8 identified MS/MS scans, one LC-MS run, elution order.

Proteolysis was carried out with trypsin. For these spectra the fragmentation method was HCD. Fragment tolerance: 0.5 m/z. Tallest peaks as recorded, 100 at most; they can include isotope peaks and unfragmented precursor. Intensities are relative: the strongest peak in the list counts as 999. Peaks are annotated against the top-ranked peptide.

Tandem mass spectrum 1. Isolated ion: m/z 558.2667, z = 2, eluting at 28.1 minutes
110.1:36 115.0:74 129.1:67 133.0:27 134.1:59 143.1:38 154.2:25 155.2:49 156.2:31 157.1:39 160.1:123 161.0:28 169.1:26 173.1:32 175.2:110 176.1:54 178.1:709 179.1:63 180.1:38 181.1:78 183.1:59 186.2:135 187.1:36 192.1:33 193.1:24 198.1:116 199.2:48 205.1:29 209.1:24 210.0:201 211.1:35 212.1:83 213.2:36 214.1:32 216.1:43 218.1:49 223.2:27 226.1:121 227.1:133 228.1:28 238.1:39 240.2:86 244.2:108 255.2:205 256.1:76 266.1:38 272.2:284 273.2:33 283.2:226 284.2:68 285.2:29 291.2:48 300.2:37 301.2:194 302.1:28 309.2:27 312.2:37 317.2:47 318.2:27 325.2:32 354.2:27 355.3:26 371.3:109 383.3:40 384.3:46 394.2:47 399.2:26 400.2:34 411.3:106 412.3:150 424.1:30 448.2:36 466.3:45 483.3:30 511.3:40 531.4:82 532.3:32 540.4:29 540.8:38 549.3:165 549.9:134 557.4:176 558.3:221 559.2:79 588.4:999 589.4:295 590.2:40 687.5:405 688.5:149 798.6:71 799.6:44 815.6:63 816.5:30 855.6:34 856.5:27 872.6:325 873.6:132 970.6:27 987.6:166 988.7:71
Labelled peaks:
| m/z | ion |
|---|---|
| 588.4 | y5 |
| 687.5 | y6 |
| 872.6 | y8 |
| 589.4 | y5 13C |
| 272.2 | y2 |
| 283.2 | b3-H2O |
| 255.2 | y2-NH3 |
| 301.2 | b3 |
| 987.6 | y9 |
| 549.3 | precursor-H2O++ |
| 412.3 | b4-NH3 |
| 688.5 | y6 13C |
| 227.1 | b2-NH3 |
| 873.6 | y8 13C |
| 226.1 | b2-H2O |
| 175.2 | y1 |
| 371.3 | y3 |
| 244.2 | b2 |
| 411.3 | b4-H2O |
| 531.4 | y4 |
| 988.7 | y9 13C |
| 815.6 | y7 |
| 511.3 | b5-NH3 |
| 532.3 | y4 13C |
| 970.6 | y9-NH3 |
Top hit: QDGQVGC[Carbamidomethyl]VPR
Chance of being right: 99%
Theoretical neutral mass: 1114.5189 Da; Backbone bonds with an ion: 9 of 9

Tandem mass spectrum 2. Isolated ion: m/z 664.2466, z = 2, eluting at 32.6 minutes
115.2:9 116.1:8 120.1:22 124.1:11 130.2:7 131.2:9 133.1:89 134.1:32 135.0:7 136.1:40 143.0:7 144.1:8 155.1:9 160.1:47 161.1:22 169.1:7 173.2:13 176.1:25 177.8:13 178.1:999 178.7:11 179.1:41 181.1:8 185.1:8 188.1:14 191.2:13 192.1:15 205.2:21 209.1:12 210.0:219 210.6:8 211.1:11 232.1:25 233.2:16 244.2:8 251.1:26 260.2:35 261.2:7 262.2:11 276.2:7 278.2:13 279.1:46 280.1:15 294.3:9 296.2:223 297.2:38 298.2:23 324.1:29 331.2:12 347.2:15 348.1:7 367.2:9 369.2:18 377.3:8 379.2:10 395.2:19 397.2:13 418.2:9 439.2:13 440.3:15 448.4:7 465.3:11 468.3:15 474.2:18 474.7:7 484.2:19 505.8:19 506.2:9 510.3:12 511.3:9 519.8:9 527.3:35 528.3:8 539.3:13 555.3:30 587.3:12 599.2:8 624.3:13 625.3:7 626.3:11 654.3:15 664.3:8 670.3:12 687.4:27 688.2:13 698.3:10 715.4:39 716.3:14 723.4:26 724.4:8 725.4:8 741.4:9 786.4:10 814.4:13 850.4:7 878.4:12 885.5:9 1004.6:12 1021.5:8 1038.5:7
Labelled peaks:
| m/z | ion |
|---|---|
| 296.2 | a2 |
| 133.1 | a1 |
| 136.1 | Y immonium |
| 324.1 | b2 |
| 723.4 | b6-H2O |
| 120.1 | y1 |
| 724.4 | b6-H2O 13C |
Top hit: C[Carbamidomethyl]YC[Carbamidomethyl]DAAHC[Carbamidomethyl]VAT
Chance of being right: 85%
Close rivals: something unlisted, probability 15%
Theoretical neutral mass: 1326.4791 Da; Backbone bonds with an ion: 2 of 10

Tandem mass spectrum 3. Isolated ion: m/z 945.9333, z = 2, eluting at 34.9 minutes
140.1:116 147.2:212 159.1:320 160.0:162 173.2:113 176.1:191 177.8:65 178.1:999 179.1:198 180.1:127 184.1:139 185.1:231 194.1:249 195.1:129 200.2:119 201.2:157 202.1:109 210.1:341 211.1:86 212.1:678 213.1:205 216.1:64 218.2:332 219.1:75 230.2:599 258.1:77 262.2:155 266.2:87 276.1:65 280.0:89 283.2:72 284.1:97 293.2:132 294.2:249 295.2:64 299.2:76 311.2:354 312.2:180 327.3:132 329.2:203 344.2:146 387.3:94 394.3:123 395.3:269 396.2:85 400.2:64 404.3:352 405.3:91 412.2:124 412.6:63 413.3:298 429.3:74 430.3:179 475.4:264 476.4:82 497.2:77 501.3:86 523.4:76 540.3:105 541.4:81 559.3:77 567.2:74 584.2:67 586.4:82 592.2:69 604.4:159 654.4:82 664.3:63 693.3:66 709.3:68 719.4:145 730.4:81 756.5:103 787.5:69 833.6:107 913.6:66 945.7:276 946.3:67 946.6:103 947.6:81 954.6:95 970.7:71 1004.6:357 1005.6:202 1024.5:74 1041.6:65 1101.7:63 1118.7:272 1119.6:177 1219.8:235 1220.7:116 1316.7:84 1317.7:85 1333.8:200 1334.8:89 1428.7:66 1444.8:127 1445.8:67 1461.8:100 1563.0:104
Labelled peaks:
| m/z | ion |
|---|---|
| 212.1 | b2-H2O |
| 230.2 | b2 |
| 1004.6 | y9 |
| 311.2 | b3-H2O |
| 404.3 | y3 |
| 218.2 | y2 |
| 159.1 | W immonium |
| 413.3 | b4-NH3 |
| 1118.7 | y10 |
| 475.4 | y4 |
| 1219.8 | y11 |
| 147.2 | y1 |
| 329.2 | b3 |
| 1005.6 | y9 13C |
| 1333.8 | y12 |
| 430.3 | b4 |
| 1119.6 | y10 13C |
| 604.4 | y5 |
| 201.2 | y2-NH3 |
| 719.4 | y6 |
| 1444.8 | y13-NH3 |
| 412.2 | b4-H2O |
| 200.2 | y2-H2O |
| 1220.7 | y11 13C |
| 833.6 | y7 |
| 540.3 | b5-H2O |
| 1563.0 | y14 |
| 756.5 | b7-NH3 |
| 1461.8 | y13 |
| 387.3 | y3-NH3 |
| 405.3 | y3 13C |
| 1334.8 | y12 13C |
| 1317.7 | y12-NH3 13C |
| 1316.7 | y12-NH3 |
| 476.4 | y4 13C |
| 654.4 | b6-H2O |
| 586.4 | y5-H2O |
| 1445.8 | y13-NH3 13C |
| 1041.6 | b10-NH3 |
| 1101.7 | y10-NH3 |
Top hit: QTVTQNTNGNNDEAWAK
Chance of being right: 99%
Theoretical neutral mass: 1889.8504 Da; Backbone bonds with an ion: 14 of 16

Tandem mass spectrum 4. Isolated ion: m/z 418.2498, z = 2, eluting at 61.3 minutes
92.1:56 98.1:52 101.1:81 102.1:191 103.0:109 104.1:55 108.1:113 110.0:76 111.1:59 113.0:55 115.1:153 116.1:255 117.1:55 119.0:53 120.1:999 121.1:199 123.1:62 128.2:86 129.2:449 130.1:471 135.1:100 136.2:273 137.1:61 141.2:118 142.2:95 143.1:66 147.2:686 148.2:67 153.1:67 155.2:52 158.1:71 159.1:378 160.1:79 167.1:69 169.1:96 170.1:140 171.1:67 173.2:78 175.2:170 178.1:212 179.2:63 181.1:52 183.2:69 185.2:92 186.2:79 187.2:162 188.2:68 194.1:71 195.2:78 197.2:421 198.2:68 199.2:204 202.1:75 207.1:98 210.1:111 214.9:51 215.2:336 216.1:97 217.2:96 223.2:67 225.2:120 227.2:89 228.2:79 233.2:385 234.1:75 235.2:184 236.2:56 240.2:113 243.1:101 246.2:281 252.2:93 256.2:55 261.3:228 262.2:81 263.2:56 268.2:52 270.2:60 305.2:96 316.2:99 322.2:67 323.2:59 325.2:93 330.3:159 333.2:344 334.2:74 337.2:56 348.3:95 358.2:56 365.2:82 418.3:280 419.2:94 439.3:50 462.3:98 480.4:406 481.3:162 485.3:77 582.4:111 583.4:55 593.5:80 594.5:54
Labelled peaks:
| m/z | ion |
|---|---|
| 120.1 | F immonium |
| 147.2 | y1 |
| 129.2 | y1-H2O |
| 480.4 | y4 |
| 333.2 | y3 |
| 215.2 | a2 |
| 246.2 | y2 |
| 102.1 | a1 |
| 481.3 | y4 13C |
| 225.2 | b2-H2O |
| 243.1 | b2 |
| 593.5 | y5 |
| 485.3 | b4-H2O |
Top hit: ELIFSVK
Chance of being right: 98%
Theoretical neutral mass: 834.4851 Da; Backbone bonds with an ion: 5 of 6

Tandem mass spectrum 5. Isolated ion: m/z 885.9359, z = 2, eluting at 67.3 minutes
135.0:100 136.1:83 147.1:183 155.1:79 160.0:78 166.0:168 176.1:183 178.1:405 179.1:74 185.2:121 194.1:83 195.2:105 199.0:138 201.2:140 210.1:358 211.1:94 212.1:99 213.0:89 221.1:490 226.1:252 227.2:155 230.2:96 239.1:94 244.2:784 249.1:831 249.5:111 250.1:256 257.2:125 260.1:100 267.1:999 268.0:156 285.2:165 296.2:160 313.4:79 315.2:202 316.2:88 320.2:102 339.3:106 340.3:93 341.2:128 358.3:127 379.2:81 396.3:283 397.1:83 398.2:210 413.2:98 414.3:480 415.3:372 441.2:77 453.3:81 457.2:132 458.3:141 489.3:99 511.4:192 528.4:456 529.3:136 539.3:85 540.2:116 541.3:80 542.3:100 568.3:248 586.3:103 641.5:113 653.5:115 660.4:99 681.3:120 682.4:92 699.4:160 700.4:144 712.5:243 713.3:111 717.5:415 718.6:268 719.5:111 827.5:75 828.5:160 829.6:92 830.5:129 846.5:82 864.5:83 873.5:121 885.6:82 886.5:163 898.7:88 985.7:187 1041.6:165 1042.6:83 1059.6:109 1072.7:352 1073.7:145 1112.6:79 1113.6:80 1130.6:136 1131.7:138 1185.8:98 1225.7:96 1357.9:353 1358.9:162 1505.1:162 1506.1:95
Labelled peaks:
| m/z | ion |
|---|---|
| 267.1 | b2 |
| 249.1 | b2-H2O |
| 244.2 | y2 |
| 414.3 | b3 |
| 528.4 | y5 |
| 1357.9 | y14 |
| 1072.7 | y11 |
| 396.3 | b3-H2O |
| 568.3 | b5-H2O |
| 712.5 | y7 |
| 398.2 | y4-NH3 |
| 985.7 | y10 |
| 147.1 | y1 |
| 1358.9 | y14 13C |
| 699.4 | b6 |
| 1073.7 | y11 13C |
| 1130.6 | b11 |
| 529.3 | y5 13C |
| 341.2 | y3-NH3 |
| 358.3 | y3 |
| 873.5 | b8 |
| 681.3 | b6-H2O |
| 641.5 | y6 |
| 713.3 | y7 13C |
| 1059.6 | b10 |
| 586.3 | b5 |
| 1185.8 | y12 |
| 1225.7 | b12-H2O |
| 239.1 | a2 |
| 397.1 | b3-H2O 13C |
| 453.3 | b4-H2O |
| 1112.6 | b11-H2O |
| 827.5 | y8 |
Top hit: EHFGDLSSADAILGNPK
Chance of being right: 99%
Theoretical neutral mass: 1769.8584 Da; Backbone bonds with an ion: 13 of 16

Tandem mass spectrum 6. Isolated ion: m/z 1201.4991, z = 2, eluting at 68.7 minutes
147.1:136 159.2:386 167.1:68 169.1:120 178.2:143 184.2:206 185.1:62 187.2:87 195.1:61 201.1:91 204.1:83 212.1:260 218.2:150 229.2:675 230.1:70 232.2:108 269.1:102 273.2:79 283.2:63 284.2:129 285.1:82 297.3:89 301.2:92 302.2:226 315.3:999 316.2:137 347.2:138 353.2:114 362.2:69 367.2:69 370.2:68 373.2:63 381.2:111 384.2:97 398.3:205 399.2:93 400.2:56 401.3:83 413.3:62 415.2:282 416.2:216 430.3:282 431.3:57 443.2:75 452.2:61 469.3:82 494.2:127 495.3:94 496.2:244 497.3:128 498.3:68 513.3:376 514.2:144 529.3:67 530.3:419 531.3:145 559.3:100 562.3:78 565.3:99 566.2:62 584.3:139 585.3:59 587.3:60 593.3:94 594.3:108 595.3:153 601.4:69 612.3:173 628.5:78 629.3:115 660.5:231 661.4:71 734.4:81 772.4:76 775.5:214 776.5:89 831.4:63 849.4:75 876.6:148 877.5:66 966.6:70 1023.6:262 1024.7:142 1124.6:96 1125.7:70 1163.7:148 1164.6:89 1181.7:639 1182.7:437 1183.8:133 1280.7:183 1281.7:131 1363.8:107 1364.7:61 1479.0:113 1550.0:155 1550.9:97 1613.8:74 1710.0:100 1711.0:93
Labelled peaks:
| m/z | ion |
|---|---|
| 315.3 | y3 |
| 229.2 | b2 |
| 1181.7 | y11 |
| 1182.7 | y11 13C |
| 530.3 | b4 |
| 159.2 | W immonium |
| 513.3 | b4-NH3 |
| 415.2 | b3 |
| 430.3 | y4 |
| 1023.6 | y9 |
| 660.5 | y6 |
| 775.5 | y7 |
| 398.3 | b3-NH3 |
| 1280.7 | y12 |
| 612.3 | b5-NH3 |
| 218.2 | y2 |
| 876.6 | y8 |
| 531.3 | b4 13C |
| 514.2 | b4-NH3 13C |
| 1024.7 | y9 13C |
| 147.1 | y1 |
| 1281.7 | y12 13C |
| 629.3 | b5 |
| 559.3 | y5 |
| 1124.6 | y10 |
| 297.3 | y3-H2O |
| 776.5 | y7 13C |
| 772.4 | b6-NH3 |
| 1613.8 | y15 |
| 661.4 | y6 13C |
| 1125.7 | y10 13C |
| 601.4 | a5 |
| 877.5 | y8 13C |
| 413.3 | y4-NH3 |
| 431.3 | y4 13C |
Top hit: NNWDVC[Carbamidomethyl]ADM[Oxidation]VGTFTDTEDPAK
Chance of being right: 99%
Theoretical neutral mass: 2400.9838 Da; Backbone bonds with an ion: 17 of 20

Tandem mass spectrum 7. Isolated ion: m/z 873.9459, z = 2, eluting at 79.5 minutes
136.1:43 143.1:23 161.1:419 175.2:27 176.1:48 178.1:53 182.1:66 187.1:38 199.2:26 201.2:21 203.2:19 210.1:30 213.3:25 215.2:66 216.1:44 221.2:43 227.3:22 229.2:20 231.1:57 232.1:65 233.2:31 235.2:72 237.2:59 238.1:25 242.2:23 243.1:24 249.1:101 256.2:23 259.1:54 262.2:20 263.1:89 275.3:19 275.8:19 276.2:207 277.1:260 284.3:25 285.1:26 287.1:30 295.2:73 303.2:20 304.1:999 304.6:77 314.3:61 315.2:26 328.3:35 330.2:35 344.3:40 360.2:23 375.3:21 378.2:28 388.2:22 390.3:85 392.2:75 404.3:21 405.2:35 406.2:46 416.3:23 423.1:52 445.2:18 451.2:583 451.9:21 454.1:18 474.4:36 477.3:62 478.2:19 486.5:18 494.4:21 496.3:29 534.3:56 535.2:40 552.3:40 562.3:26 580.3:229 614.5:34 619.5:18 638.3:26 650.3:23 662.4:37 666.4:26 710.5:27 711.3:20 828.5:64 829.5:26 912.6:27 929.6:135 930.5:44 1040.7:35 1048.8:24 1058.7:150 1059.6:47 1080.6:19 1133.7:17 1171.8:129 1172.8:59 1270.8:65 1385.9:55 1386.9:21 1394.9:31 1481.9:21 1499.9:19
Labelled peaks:
| m/z | ion |
|---|---|
| 1058.7 | y9 |
| 929.6 | y8 |
| 1171.8 | y10 |
| 249.1 | b2 |
| 1270.8 | y11 |
| 828.5 | y7 |
| 477.3 | b4 |
| 1172.8 | y10 13C |
| 1385.9 | y12 |
| 1059.6 | y9 13C |
| 930.5 | y8 13C |
| 221.2 | a2 |
| 344.3 | b3-H2O |
| 474.4 | y4 |
| 1040.7 | y9-H2O |
| 912.6 | y8-NH3 |
| 175.2 | y1 |
| 829.5 | y7 13C |
| 375.3 | y3 |
| 1481.9 | y13-NH3 |
| 1386.9 | y12 13C |
| 262.2 | y2 |
| 478.2 | b4 13C |
Top hit: FTLDVLETGC[Carbamidomethyl]HVLSR
Chance of being right: 90%
Theoretical neutral mass: 1745.8771 Da; Backbone bonds with an ion: 11 of 14

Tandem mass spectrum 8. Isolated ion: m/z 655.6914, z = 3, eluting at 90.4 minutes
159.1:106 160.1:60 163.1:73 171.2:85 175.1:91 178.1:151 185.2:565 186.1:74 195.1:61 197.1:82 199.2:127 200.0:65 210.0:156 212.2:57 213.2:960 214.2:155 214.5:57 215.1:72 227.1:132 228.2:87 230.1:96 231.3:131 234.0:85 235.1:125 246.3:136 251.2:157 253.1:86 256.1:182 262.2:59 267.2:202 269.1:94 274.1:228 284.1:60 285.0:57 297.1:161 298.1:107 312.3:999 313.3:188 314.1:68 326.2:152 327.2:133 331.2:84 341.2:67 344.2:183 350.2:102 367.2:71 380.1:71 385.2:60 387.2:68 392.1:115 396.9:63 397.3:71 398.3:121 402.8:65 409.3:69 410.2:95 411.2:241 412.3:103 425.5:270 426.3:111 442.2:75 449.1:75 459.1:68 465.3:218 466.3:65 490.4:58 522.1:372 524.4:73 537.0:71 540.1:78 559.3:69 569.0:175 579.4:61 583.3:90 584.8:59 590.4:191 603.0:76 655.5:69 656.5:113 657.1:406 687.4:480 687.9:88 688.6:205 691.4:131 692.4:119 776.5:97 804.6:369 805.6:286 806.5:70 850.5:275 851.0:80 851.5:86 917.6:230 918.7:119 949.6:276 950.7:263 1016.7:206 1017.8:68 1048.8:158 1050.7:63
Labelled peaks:
| m/z | ion |
|---|---|
| 312.3 | y2 |
| 804.6 | y6 |
| 949.6 | b10 |
| 850.5 | b9 |
| 917.6 | y7 |
| 1016.7 | y8 |
| 1048.8 | b11 |
| 918.7 | y7 13C |
| 175.1 | y1 |
| 171.2 | b2 |
| 1017.8 | y8 13C |
| 402.8 | y6++ |
Top hit: LGLAAPQAQVVLHQ[Deamidated]PEHR
Chance of being right: 85%
Close rivals: something unlisted, probability 15%
Theoretical neutral mass: 1964.0592 Da; Backbone bonds with an ion: 7 of 17